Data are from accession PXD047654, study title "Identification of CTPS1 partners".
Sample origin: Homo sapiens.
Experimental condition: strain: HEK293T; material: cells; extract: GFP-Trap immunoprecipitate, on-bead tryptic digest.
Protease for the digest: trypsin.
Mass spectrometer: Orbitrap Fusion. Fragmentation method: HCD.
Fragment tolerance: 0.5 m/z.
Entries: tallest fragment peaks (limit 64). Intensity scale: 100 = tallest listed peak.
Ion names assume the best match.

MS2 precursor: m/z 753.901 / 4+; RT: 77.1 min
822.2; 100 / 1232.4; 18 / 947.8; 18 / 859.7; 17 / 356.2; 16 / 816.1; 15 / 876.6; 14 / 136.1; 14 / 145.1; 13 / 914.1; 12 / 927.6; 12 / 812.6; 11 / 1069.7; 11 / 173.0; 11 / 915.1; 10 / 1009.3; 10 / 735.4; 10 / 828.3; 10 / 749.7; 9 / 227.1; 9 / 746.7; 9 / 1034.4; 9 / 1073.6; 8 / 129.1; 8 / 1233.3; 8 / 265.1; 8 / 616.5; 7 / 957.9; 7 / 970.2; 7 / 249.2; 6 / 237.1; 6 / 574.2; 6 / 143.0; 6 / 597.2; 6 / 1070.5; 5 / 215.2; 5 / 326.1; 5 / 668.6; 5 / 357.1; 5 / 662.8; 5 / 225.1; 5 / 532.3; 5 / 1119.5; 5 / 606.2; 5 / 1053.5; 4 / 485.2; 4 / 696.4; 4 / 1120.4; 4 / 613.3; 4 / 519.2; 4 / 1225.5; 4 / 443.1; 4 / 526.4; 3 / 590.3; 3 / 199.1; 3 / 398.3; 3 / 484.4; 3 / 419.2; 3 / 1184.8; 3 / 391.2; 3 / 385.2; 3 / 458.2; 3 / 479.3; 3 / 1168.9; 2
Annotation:
y5 616.5
y9 1073.6
y16^2 970.2
y18^2 +AK 1069.7
y19^3 +V 746.7
y21^2 +PE 1232.4
y21^3 822.2
y22^3 +L 859.7
y24^3 +TY 947.8
b2 +TA 173.0
y1-H2O 129.1
y3-H2O 398.3
y8-H2O 927.6
b4-H2O 419.2
b5-H2O 532.3
a2 145.1
b16^2 or y23^3 914.1
y17^2 or b18^2 1034.4
prec-H2O^4 749.7
Y immonium 136.1
Interpretation: TATYLPEVAKEQGWDHIQTIDSLLRK
Conf.: 90%
Mods: none
Chemical formula: C135H214N36O42
Intensity explained: 53%
From protein: Nuclear protein AMMECR1 (AMMECR1, Q9Y4X0)
Species: Homo sapiens
Measured neutral mass: 3011.575 Da
Order not fixed by the main ion series: T1-A2, T3-Y4, P6-E7, A9-K10, E11-I17, Q18-D21, S22-K26